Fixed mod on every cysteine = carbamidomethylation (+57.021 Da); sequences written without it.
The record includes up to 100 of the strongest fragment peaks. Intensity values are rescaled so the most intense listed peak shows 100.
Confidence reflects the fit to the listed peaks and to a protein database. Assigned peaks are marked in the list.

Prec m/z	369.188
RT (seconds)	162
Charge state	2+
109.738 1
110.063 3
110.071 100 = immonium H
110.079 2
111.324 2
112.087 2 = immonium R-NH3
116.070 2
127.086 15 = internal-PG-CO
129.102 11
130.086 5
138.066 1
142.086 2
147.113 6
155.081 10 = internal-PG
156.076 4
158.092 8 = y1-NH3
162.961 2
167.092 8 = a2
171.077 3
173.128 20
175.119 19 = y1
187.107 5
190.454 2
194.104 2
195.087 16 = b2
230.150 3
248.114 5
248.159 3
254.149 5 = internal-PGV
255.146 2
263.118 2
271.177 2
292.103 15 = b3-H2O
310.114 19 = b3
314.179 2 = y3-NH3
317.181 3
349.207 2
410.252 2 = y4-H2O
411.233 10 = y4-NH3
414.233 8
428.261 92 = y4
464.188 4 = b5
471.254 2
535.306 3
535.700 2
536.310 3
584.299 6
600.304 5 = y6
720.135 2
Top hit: HGDPGVR
Est. probability: 0.98
Lower-ranked matches: none
Molecular formula: C30H48N12O10
Calculated monoisotopic mass: 736.3616 Da
Share of listed intensity explained: 73%
Precursor neutral mass: 736.361 Da
Stretches of unproven order: P4-G5

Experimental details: Protein cleavage by trypsin. Instrument: Q Exactive, HCD.